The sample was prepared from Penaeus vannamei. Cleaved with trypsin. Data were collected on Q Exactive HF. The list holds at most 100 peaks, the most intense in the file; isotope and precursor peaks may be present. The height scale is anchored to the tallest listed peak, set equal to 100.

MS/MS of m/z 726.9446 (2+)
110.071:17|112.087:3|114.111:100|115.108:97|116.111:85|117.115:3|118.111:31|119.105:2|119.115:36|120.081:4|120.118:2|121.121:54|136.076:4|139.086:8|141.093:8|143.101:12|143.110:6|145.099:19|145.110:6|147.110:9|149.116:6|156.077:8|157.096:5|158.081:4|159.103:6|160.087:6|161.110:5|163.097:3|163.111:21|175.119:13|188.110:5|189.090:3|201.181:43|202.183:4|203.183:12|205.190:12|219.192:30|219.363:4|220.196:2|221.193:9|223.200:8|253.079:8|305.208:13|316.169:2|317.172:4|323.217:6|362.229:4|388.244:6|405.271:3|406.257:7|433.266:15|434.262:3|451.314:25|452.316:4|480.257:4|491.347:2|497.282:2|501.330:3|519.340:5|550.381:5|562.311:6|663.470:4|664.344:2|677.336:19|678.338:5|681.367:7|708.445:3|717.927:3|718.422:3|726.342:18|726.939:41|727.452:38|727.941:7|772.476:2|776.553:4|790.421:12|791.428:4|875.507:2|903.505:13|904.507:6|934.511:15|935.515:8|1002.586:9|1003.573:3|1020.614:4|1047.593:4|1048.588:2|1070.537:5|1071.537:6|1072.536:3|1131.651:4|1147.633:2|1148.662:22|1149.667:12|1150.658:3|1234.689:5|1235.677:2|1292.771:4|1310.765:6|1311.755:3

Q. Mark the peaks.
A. 114.111 tag reporter, 115.108 tag reporter, 116.111 tag reporter, 117.115 tag reporter, 118.111 tag reporter, 119.105 tag reporter, 119.115 tag reporter, 120.118 tag reporter, 121.121 tag reporter, 305.208 tag ion, 405.271 a1, 433.266 b1, 451.314 y1, 452.316 y1 isotope, 550.381 y2, 562.311 b2, 663.470 y3, 677.336 b3, 678.338 b3 isotope, 717.927 p-H2O 2+, 718.422 p-H2O 2+ isotope, 726.939 p 2+, 776.553 y4, 790.421 b4, 791.428 b4 isotope, 875.507 a5, 903.505 b5, 904.507 b5 isotope, 1002.586 b6, 1003.573 y6-NH3, 1020.614 y6

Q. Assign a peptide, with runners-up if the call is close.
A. {"(itraq8)-QEDLLVK(itraq8)": 0.99}

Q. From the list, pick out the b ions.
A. b1, b2, b3, b4, b5 and b6.

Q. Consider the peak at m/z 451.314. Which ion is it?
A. m/z 451.314 is y1: the last residue (K), charge 1+.